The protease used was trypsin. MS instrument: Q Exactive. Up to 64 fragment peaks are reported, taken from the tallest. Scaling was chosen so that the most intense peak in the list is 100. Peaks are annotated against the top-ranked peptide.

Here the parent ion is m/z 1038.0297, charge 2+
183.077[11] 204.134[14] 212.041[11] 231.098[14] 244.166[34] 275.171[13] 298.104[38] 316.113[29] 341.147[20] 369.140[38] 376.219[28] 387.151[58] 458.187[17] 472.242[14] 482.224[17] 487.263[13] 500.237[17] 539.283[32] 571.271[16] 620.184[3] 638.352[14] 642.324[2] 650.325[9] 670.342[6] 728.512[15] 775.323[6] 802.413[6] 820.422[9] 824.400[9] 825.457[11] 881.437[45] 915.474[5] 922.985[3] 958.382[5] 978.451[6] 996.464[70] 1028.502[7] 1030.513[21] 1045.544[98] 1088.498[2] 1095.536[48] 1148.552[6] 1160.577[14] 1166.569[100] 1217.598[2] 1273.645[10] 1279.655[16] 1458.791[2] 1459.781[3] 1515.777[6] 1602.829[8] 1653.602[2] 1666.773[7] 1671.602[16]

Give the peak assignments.
231.098 = b2 | 341.147 = internal DPQ | 487.263 = y5 | 650.325 = y6 | 802.413 = y8-H2O | 820.422 = y8 | 915.474 = b9 | 922.985 = y18++ | 1028.502 = y10-NH3 | 1030.513 = b10 | 1045.544 = y10 | 1160.577 = y11 | 1273.645 = y12 | 1458.791 = y14 | 1459.781 = y14 isotope | 1515.777 = y15 | 1602.829 = y16

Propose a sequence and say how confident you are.
1. TEELSGGKLDPQGLYGPASR, 0.90

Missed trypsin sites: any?
After K8; 1 in total.

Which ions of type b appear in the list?
b2, b9 and b10.